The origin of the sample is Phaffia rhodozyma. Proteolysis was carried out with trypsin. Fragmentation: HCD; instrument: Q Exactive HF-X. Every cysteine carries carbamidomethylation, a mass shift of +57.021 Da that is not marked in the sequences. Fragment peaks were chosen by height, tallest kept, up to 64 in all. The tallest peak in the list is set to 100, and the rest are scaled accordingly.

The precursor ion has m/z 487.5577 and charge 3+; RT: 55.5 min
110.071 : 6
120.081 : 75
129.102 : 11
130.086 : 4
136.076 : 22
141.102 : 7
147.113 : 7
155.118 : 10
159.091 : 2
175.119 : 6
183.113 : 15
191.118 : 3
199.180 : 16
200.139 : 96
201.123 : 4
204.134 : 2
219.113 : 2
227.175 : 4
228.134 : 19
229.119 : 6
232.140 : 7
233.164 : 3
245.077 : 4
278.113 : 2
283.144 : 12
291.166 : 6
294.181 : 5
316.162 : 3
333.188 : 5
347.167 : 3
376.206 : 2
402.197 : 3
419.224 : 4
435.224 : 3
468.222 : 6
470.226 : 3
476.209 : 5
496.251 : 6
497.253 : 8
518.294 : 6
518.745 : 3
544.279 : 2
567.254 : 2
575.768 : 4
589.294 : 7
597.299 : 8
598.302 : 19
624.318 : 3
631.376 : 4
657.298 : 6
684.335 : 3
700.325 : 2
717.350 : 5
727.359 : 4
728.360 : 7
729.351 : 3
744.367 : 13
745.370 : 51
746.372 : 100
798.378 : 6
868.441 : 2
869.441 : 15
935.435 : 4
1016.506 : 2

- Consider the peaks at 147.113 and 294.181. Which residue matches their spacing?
  The spacing comes out at 147.068. That corresponds to phenylalanine (F), residue mass 147.068.

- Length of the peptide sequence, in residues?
  A total of 11 residues.

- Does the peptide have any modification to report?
  None to report.

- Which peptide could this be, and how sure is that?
  - FYNTHNENFFK - 99%

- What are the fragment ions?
  y1 147.113 | y2 294.181 | y5 684.335 | y6 798.378 | y7 935.435 | y7²⁺ 468.222 | y8²⁺ 518.745 | y9²⁺ 575.768 | y10²⁺ 657.298 | y1-H2O 129.102 | y1-NH3 130.086 | y9-NH3²⁺ 567.254 | a2 283.144 | imm H 110.071 | imm F 120.081 | imm Y 136.076
Probably mixed in: NIFTYGTR/2 at m/z 486.25, with y1 175.119 | b2 228.134 | y3 333.188 | y4 496.251 | y5 597.299 | y6 744.367